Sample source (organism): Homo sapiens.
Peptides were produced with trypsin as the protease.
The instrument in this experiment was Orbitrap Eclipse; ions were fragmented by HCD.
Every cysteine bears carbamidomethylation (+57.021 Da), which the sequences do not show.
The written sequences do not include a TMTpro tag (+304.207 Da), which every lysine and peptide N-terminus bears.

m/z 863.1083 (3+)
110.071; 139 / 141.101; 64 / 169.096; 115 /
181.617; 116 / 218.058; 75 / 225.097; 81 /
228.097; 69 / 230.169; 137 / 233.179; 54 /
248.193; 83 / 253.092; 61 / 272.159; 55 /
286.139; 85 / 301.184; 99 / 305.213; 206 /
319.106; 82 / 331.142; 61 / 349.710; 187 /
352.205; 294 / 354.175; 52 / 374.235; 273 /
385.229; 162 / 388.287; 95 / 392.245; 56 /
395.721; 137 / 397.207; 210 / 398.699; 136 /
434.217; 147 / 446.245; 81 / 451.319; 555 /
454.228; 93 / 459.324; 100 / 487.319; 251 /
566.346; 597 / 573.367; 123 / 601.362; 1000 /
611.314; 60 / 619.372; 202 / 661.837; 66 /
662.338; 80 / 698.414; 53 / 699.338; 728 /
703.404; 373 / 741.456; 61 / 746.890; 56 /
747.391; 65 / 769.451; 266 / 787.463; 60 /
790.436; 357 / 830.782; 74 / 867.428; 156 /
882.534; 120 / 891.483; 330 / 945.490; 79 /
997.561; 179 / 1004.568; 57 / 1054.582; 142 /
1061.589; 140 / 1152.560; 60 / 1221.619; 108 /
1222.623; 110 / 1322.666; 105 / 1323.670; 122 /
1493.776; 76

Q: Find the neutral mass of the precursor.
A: Mass (neutral) 2586.303 Da, computed as (m/z − 1.00728) × 3.

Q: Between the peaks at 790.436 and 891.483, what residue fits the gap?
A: The residue mass of threonine (T) is 101.048, which matches the gap of 101.047.

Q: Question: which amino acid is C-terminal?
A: K = lysine.

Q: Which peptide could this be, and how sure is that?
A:
* S(+79.97)LNPALDGLTCGLTSHDK 0.99

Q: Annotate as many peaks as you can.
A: 110.071 Imm-H, 141.101 internal PA-CO, 169.096 internal PA, 218.058 internal CG, 225.097 internal SH, 253.092 internal HD, 272.159 internal GLT, 286.139 internal LDG, 305.213 tag ion, 319.106 internal TCG, 331.142 internal CGL, 352.205 y_3^2, 395.721 y_4^2, 397.207 internal PALD, 446.245 y_5^2, 451.319 y_1, 454.228 internal PALDG, 487.319 b_2-H3PO4, 566.346 y_2, 601.362 b_3-H3PO4, 611.314 y_8^2, 661.837 y_9^2, 662.338 y_9^2 isotope, 698.414 b_4-H3PO4, 699.338 b_3, 703.404 y_3, 746.890 y_11^2, 747.391 y_11^2 isotope, 769.451 b_5-H3PO4, 790.436 y_4, 867.428 b_5, 882.534 b_6-H3PO4, 891.483 y_5, 997.561 b_7-H3PO4, 1004.568 y_6, 1054.582 b_8-H3PO4, 1061.589 y_7, 1152.560 b_8, 1221.619 y_8, 1222.623 y_8 isotope, 1322.666 y_9, 1323.670 y_9 isotope

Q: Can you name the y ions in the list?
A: y1, y2, y3, y4, y5, y6, y7, y8, y9 and y11.

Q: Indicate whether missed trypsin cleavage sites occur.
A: The peptide contains none.